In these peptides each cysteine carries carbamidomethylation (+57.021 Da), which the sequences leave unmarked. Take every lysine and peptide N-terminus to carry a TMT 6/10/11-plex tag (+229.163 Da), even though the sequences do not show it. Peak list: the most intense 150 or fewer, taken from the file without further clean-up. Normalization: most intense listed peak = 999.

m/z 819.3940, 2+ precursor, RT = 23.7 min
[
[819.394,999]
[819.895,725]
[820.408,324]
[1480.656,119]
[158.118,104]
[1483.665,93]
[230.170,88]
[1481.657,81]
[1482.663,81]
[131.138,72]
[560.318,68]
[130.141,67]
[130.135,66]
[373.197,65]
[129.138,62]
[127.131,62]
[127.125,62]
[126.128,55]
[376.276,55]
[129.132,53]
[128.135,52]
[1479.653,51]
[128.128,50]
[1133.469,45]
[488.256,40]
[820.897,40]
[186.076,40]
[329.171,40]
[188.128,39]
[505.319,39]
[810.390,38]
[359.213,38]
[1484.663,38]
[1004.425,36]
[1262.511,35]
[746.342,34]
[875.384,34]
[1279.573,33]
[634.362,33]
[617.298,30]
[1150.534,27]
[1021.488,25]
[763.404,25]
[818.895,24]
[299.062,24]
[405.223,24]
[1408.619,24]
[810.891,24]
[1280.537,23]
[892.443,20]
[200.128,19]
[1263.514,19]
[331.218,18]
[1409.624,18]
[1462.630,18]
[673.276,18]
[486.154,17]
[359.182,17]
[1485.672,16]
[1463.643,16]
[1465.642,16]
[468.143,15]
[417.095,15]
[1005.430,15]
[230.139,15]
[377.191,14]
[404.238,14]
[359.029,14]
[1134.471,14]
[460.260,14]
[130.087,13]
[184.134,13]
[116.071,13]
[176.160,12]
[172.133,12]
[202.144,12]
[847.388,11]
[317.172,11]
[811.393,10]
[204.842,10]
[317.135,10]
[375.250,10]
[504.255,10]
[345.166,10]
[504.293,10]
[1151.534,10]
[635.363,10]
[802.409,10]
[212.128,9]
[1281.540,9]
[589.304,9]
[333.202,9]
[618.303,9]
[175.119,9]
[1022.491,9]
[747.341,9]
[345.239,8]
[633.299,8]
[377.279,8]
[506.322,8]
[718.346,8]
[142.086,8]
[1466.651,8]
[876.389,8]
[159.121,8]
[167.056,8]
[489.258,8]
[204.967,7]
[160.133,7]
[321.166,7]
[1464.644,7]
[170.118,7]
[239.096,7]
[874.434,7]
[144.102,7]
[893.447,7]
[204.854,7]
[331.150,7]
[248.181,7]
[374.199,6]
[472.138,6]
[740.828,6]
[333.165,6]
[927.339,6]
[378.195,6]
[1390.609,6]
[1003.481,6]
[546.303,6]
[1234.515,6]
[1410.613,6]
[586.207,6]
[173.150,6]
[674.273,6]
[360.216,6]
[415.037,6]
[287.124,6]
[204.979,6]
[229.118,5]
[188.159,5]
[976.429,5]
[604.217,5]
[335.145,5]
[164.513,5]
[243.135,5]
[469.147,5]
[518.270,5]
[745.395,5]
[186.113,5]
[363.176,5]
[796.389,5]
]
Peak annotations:
126.128: reporter ion
127.125: reporter ion
127.131: reporter ion
128.128: reporter ion
128.135: reporter ion
129.132: reporter ion
129.138: reporter ion
130.135: reporter ion
130.141: reporter ion
131.138: reporter ion
230.170: intact tag
331.218: a1
359.213: b1
360.216: b1 isotope
373.197: y4-H2O 2+
376.276: y1
377.279: y1 isotope
460.260: a2
488.256: b2
489.258: b2 isotope
505.319: y2
506.322: y2 isotope
589.304: a3
617.298: b3
618.303: b3 isotope
634.362: y3
635.363: y3 isotope
718.346: a4
745.395: y4-H2O
746.342: b4
747.341: b4 isotope
763.404: y4
810.390: p-H2O 2+
810.891: p-H2O 2+ isotope
811.393: p-H2O 2+ 2nd isotope
819.394: p 2+
819.895: p 2+ isotope
847.388: a5
874.434: y5-H2O
875.384: b5
876.389: b5 isotope
892.443: y5
893.447: y5 isotope
976.429: a6
1003.481: y6-H2O
1004.425: b6
1005.430: b6 isotope
1021.488: y6
1022.491: y6 isotope
1133.469: b7
1134.471: b7 isotope
1150.534: y7
1151.534: y7 isotope
1234.515: a8
1262.511: b8
1263.514: b8 isotope
1279.573: y8
Assignment: EEEEEEEEK, 0.99
Mods: only the fixed ones | Precursor mass error: +0.8 ppm | Bond coverage: 8 of 8 | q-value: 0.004 | Precursor neutral mass: 1636.773 Da

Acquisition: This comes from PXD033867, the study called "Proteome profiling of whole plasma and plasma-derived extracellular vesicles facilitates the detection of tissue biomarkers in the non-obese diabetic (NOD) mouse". The analysed material came from Mus musculus. Recorded for this sample: strain: NOD; fraction: HiRIEF fraction 01. The protein sample was treated with trypsin for digestion. Acquisition: HCD on Q Exactive HF.